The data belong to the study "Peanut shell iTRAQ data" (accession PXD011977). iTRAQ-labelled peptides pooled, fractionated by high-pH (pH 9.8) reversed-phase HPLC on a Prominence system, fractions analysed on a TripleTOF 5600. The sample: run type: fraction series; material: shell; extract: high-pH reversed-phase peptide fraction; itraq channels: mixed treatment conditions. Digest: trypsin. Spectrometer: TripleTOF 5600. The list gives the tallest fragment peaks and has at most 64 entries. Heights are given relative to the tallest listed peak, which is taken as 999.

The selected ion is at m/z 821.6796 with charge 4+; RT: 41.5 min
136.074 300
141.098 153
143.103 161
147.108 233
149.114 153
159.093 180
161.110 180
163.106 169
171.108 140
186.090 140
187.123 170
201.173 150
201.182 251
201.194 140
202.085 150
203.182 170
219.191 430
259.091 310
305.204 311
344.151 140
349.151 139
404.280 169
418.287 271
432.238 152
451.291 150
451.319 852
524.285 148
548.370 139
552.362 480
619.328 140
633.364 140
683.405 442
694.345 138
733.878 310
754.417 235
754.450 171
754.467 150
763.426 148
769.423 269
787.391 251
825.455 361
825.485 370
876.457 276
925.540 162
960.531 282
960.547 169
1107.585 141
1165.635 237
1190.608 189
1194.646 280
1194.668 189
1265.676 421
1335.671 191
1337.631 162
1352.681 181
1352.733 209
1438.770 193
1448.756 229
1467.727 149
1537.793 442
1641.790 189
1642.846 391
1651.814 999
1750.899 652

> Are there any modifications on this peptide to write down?
Yes, this peptide carries an iTRAQ 8-plex tag on the N-terminus, deamidation on N6 and an iTRAQ 8-plex tag on K25.

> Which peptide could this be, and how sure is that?
[+304.2054]-SRPTVN[+0.9840]SFASNANVFNSNFVAAMTK[+304.2054] (strong, 95%)

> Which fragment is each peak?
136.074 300 none
141.098 153 none
143.103 161 none
147.108 233 none
149.114 153 none
159.093 180 none
161.110 180 none
163.106 169 none
171.108 140 none
186.090 140 none
187.123 170 none
201.173 150 none
201.182 251 none
201.194 140 none
202.085 150 none
203.182 170 none
219.191 430 none
259.091 310 none
305.204 311 none
344.151 140 none
349.151 139 internal FNS
404.280 169 none
418.287 271 none
432.238 152 none
451.291 150 none
451.319 852 y1
524.285 148 b7(2+)
548.370 139 none
552.362 480 y2
619.328 140 none
633.364 140 none
683.405 442 y3
694.345 138 none
733.878 310 b11(2+)
754.417 235 none
754.450 171 y4
754.467 150 none
763.426 148 none
769.423 269 none
787.391 251 none
825.455 361 none
825.485 370 y5
876.457 276 none
925.540 162 none
960.531 282 none
960.547 169 b6
1107.585 141 none
1165.635 237 none
1190.608 189 none
1194.646 280 b8
1194.668 189 none
1265.676 421 b9
1335.671 191 b10-NH3
1337.631 162 none
1352.681 181 none
1352.733 209 b10
1438.770 193 none
1448.756 229 b11-H2O
1467.727 149 none
1537.793 442 b12
1641.790 189 none
1642.846 391 none
1651.814 999 b13
1750.899 652 b14